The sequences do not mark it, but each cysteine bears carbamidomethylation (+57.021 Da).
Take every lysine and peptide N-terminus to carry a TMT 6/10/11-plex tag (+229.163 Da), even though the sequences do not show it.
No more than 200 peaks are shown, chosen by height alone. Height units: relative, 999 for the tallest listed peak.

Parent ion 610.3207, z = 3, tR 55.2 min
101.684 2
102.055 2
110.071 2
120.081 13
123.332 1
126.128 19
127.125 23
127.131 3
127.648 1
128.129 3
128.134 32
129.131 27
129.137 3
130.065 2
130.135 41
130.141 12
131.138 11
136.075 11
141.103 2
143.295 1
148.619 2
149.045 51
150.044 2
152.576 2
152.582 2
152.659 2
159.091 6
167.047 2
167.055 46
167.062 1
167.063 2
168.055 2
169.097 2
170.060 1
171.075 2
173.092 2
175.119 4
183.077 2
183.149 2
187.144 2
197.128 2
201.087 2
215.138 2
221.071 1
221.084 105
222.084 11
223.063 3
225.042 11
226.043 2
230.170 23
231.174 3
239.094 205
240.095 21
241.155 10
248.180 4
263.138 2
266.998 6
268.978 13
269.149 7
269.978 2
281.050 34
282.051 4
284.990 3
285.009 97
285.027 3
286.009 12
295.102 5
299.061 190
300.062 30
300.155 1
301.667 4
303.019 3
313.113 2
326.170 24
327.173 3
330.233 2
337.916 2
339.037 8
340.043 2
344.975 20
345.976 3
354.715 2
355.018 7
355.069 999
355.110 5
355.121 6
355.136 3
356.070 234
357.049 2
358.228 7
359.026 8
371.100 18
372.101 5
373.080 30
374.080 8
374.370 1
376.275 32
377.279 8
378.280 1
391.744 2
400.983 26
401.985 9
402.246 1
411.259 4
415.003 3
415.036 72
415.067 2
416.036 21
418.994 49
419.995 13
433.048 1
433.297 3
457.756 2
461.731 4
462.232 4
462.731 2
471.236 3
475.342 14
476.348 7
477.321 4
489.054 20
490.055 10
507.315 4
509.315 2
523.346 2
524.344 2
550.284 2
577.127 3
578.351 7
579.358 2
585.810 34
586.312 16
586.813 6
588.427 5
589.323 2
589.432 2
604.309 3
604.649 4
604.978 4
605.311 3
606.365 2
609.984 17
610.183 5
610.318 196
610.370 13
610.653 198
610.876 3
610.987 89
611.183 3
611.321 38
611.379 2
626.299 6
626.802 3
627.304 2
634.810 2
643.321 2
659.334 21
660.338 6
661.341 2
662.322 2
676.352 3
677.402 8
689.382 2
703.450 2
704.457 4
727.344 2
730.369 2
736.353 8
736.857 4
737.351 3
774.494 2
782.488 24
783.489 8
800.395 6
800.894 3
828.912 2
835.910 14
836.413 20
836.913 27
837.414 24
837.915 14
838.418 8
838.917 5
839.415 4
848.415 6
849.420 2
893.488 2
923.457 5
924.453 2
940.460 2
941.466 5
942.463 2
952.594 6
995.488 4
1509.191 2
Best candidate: no peptide assigned
Neutral mass: 1827.940 Da

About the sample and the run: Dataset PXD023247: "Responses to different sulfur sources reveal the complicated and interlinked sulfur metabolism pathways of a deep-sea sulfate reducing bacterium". Sample organism: Oceanidesulfovibrio marinus. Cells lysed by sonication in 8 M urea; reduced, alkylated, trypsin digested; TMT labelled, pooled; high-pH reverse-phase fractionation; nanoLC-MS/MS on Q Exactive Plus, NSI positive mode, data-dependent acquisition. Recorded for this sample: run type: fraction series; strain: CS1; material: cells. Digestion protease: trypsin. Instrument used: Q Exactive Plus. Fragmentation used: HCD.